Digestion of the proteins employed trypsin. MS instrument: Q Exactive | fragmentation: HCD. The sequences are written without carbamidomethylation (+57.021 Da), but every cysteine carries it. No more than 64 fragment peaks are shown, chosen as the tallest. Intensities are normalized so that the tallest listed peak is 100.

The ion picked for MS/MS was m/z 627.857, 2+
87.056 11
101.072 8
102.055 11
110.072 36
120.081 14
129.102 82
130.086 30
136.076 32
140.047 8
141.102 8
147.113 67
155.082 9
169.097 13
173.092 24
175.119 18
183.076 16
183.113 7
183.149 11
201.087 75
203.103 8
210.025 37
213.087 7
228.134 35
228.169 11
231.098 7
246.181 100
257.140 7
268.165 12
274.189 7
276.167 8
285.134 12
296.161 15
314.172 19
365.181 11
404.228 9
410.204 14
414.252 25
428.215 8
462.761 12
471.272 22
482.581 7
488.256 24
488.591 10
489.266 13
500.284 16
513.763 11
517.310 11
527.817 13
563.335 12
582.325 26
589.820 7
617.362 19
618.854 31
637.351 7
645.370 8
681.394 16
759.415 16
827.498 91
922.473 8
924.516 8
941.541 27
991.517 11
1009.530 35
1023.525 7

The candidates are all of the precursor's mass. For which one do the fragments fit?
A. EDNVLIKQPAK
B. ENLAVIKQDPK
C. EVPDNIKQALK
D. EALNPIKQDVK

EALNPIKQDVK, option D. Matching the b and y ions to the spectrum gives 2 for A, 5 for B, 2 for C and 14 for D.

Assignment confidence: firm, 99%
Peaks accounted for: 246.18 is y2 | 827.50 is y7 | 129.10 is y1-H2O | 201.09 is b2 | 147.11 is y1 | 228.13 is LN internal | 1009.53 is b9 | 618.85 is prec-H2O^2 | 130.09 is y1-NH3 | 941.54 is y8 | 582.33 is PIKQD internal | 414.25 is y7^2 | 173.09 is a2 | 471.27 is y8^2 | 617.36 is y5 | 314.17 is b3 | 681.39 is PIKQDV internal | 183.08 is b2-H2O | 296.16 is b3-H2O | 410.20 is b4-H2O | 489.27 is y4 | 527.82 is y9^2 | 462.76 is y8-NH3^2 | 563.34 is y10^2 | 228.17 is y2-H2O | 87.06 is N immonium | 102.06 is a1 | 991.52 is b9-H2O | 924.52 is y8-NH3 | 428.22 is b4 | 101.07 is Q immonium